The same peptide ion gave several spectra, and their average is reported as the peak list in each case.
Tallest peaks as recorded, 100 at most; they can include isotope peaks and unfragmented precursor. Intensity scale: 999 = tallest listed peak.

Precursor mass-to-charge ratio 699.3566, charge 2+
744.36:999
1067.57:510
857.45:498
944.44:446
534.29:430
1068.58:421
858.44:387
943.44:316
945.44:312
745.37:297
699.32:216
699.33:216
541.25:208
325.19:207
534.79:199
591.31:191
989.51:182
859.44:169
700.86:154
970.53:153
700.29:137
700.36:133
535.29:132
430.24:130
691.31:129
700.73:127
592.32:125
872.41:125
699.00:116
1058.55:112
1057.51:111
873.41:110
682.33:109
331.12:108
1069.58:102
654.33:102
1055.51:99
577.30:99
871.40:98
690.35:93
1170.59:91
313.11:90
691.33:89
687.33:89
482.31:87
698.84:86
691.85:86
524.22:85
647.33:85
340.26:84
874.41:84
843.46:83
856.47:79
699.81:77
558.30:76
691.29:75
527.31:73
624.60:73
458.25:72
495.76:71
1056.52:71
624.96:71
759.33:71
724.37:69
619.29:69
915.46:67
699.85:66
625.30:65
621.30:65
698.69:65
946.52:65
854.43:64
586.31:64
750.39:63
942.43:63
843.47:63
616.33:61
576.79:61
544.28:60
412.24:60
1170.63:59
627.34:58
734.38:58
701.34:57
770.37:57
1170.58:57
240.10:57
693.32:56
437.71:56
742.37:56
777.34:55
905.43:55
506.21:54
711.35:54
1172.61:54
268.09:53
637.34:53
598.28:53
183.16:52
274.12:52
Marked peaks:
430.24,y3 +WPK
558.30,y4 +Q
687.33,y5 +E
744.36,y6 +G
857.45,y7 +L
970.53,y8 +L
1067.57,y9 +P
534.29,y9^2+
591.31,y10^2+ +N
331.12,b3 +DTN
541.25,b5 +PL
654.33,b6 +L
711.35,b7 +G
313.11,b3-H2O
524.22,b5-NH3
690.35,precursor-H2O^2+
325.19,NPL internal
534.79,y9^2+ M+1
535.29,y9^2+ M+2
745.37,y6 M+1
858.44,y7 M+1
859.44,y7 M+2
1068.58,y9 M+1
1069.58,y9 M+2
Likeliest peptide: DTNPLLGEQWPK (99%)
PTMs: none
Molecular formula: C63H96N16O20
Calculated monoisotopic mass: 1396.6987 Da
Bond coverage: 8 of 11
Order not shown by the fragments: D1-T2, W10-K12

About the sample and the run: Taxon: Zea mays. Fragmentation: CID.